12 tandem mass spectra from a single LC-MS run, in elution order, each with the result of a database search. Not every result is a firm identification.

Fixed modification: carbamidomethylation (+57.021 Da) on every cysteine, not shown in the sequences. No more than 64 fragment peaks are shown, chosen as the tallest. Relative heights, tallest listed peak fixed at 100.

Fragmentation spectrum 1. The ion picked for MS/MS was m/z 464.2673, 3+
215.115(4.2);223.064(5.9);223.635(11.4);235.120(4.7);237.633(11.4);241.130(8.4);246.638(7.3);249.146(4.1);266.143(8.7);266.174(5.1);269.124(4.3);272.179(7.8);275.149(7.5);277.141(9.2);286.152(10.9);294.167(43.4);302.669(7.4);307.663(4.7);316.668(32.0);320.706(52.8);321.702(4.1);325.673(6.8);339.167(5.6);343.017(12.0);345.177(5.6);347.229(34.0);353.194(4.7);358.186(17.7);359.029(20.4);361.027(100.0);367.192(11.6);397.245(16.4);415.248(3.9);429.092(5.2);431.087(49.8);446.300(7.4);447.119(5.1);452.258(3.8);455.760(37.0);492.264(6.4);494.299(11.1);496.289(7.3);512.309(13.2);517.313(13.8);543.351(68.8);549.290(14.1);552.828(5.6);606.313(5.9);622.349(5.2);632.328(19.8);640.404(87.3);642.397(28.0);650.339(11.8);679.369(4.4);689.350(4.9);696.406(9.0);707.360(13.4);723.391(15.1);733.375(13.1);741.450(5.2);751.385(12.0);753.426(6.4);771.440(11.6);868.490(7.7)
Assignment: RHPTGTTPPVK(+72.02)K - very likely
Residues whose order the peaks leave open: R1-H2, P3-T4, K11-K12
Annotated peaks: 235.120 is internal HP, 237.633 is b(4)-H2O 2+, 246.638 is b(4) 2+, 266.143 is b(5)-H2O 2+, 266.174 is a(2), 272.179 is y(4) 2+, 275.149 is b(5) 2+, 277.141 is b(2)-NH3, 294.167 is b(2), 316.668 is b(6)-H2O 2+, 320.706 is y(5) 2+, 325.673 is b(6) 2+, 347.229 is y(2), 367.192 is b(7)-H2O 2+, 397.245 is internal PVK(+72.02), 446.300 is y(3), 492.264 is b(4), 494.299 is internal PPVK(+72.02), 543.351 is y(4), 549.290 is b(5), 632.328 is b(6)-H2O, 640.404 is y(5), 650.339 is b(6), 723.391 is a(7), 733.375 is b(7)-H2O, 741.450 is y(6), 751.385 is b(7)

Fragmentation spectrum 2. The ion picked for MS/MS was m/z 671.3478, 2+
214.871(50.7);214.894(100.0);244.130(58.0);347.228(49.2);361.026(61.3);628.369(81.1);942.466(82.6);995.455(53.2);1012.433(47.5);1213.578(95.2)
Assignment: KDGVCGPPPSK(+72.02)K - long shot; else KDGVCGPPPSKK(+72.02) - long shot
Annotated peaks (best match): 244.130 is b(2), 347.228 is y(2), 628.369 is y(5), 942.466 is y(8), 995.455 is b(10), 1213.578 is y(11)

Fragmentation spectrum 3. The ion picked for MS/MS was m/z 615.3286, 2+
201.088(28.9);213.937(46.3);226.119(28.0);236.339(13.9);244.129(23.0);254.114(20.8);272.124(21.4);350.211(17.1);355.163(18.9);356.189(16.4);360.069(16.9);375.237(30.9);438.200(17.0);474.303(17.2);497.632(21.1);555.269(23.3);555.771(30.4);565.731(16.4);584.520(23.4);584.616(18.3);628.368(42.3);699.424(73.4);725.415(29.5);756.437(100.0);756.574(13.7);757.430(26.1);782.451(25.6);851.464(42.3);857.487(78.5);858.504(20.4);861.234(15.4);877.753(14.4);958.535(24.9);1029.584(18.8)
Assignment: EAATTGPQVK(+72.02)R - very likely
Residues whose order the peaks leave open: E1-A2, P7-Q8, K10-R11
Annotated peaks: 201.088 is b(2), 226.119 is internal PQ, 244.129 is a(3), 254.114 is b(3)-H2O, 272.124 is b(3), 350.211 is y(5) 2+, 355.163 is b(4)-H2O, 375.237 is y(2), 474.303 is y(3), 699.424 is y(5), 756.437 is y(6), 857.487 is y(7), 958.535 is y(8), 1029.584 is y(9)

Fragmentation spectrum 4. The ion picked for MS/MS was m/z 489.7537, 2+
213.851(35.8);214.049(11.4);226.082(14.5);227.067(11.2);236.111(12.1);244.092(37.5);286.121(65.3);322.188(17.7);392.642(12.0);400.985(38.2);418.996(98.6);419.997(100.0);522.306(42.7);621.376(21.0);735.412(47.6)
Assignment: DQNVK(+72.02)FR - very likely
Residues whose order the peaks leave open: D1-Q2, F6-R7
Annotated peaks: 226.082 is b(2)-H2O, 227.067 is b(2)-NH3, 244.092 is b(2), 322.188 is y(2), 522.306 is y(3), 621.376 is y(4), 735.412 is y(5)

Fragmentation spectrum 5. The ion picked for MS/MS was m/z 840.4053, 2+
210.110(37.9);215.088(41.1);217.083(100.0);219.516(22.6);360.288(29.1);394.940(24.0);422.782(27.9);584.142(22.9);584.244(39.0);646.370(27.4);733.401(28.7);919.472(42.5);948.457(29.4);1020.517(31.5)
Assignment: SEISENTDASGK(+72.02)IEK - long shot
Annotated peaks: 217.083 is b(2), 646.370 is y(5), 733.401 is y(6), 919.472 is y(8), 1020.517 is y(9)

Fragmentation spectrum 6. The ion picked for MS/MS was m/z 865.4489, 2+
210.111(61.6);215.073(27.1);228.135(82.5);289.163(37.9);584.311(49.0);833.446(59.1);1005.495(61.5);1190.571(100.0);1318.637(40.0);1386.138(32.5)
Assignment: GAVLAQGQGDGTVSK(+72.02)GGR - long shot
Annotated peaks: 228.135 is b(3), 289.163 is y(3), 833.446 is y(8), 1005.495 is y(10), 1190.571 is y(12), 1318.637 is y(13)

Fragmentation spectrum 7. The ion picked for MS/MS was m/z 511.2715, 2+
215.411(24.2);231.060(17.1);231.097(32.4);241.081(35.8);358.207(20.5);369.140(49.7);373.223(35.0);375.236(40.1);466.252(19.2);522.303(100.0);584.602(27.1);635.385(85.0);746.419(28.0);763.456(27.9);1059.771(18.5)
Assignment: EEQLFK(+72.02)R - likely
Annotated peaks: 231.097 is a(2), 241.081 is b(2)-H2O, 358.207 is y(2)-NH3, 369.140 is b(3)-H2O, 375.236 is y(2), 522.303 is y(3), 635.385 is y(4), 746.419 is y(5)-NH3, 763.456 is y(5)

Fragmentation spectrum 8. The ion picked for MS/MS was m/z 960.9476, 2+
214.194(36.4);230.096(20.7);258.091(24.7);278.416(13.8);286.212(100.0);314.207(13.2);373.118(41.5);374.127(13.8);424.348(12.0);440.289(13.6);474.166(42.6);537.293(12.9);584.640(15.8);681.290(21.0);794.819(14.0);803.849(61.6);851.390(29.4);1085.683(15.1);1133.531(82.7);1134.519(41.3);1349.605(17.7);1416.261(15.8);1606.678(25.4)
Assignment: K(+72.02)LPCDTPGQGLTCSGEK with an M+1 precursor - toss-up
Annotated peaks: 230.096 is internal PC-CO, 258.091 is internal PC, 286.212 is a(2), 314.207 is b(2), 373.118 is internal PCD, 474.166 is internal PCDT, 681.290 is y(6), 803.849 is y(15) 2+, 851.390 is y(8), 1133.531 is y(11), 1349.605 is y(13), 1606.678 is y(15)

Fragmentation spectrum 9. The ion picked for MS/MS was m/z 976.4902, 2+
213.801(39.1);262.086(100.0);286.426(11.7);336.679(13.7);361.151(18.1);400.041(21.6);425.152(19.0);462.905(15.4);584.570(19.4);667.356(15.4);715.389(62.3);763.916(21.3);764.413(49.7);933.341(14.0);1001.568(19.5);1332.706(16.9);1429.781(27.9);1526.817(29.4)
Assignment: NM(+15.99)YPPPSFPTNK(+72.02)AATVK with an M+1 precursor - long shot; else NM(+15.99)YPPPSFPTNKAATVK(+72.02) with an M+1 precursor - long shot
Annotated peaks (best match): 262.086 is b(2), 361.151 is b(3)-CH4SO, 425.152 is b(3), 715.389 is y(13) 2+, 763.916 is y(14) 2+, 764.413 is y(14) 2+ isotope, 1001.568 is y(9), 1332.706 is y(12), 1429.781 is y(13), 1526.817 is y(14)

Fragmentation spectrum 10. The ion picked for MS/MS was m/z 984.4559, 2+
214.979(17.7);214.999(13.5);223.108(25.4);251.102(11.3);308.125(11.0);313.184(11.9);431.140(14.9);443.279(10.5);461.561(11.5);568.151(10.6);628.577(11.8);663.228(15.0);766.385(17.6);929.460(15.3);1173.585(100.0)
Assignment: SYGEEDIPFYSSSTGK(+72.02)K with an M+1 precursor - toss-up
Annotated peaks: 223.108 is a(2), 251.102 is b(2), 308.125 is b(3), 431.140 is internal GEED, 663.228 is b(6)-H2O, 766.385 is y(7), 929.460 is y(8), 1173.585 is y(10)

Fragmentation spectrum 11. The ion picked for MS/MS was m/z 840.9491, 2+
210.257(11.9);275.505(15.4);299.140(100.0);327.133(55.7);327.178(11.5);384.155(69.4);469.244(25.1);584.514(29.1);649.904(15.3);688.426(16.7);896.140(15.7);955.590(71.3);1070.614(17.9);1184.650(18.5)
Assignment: YYGINDPVADK(+72.02)LLK - toss-up
Annotated peaks: 299.140 is a(2), 327.133 is b(2), 384.155 is b(3), 688.426 is y(5), 955.590 is y(8), 1070.614 is y(9), 1184.650 is y(10)

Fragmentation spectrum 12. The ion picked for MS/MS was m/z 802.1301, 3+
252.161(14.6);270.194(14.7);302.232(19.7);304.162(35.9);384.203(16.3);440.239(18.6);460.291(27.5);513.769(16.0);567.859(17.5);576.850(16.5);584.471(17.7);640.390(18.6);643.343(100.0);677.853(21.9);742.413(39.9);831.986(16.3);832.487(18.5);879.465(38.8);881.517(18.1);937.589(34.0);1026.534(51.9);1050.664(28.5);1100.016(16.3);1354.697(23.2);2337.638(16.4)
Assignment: IRPIK(+72.02)ASVITQVFHVPLEER - long shot
Annotated peaks: 270.194 is b(2), 304.162 is y(2), 384.203 is internal VFH, 440.239 is y(7) 2+, 460.291 is b(8)-H2O 2+, 513.769 is y(8) 2+, 640.390 is b(11) 2+, 643.343 is y(5), 677.853 is y(11) 2+, 742.413 is y(6), 831.986 is b(14) 2+, 832.487 is b(14) 2+ isotope, 879.465 is y(7), 881.517 is b(15) 2+, 937.589 is b(8), 1026.534 is y(8), 1050.664 is b(9), 1354.697 is y(11)

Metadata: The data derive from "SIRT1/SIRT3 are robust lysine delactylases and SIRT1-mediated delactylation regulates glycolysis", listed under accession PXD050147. Taxon: Homo sapiens. Experimental condition: strain: HepG2; material: cells; health: hepatoblastoma; genotype: wild type; extract: lysine lactylation peptide enrichment (pan anti-Kla). Peptides were generated by digestion with trypsin. Peptides were fragmented with HCD and the spectra were recorded on Q Exactive HF.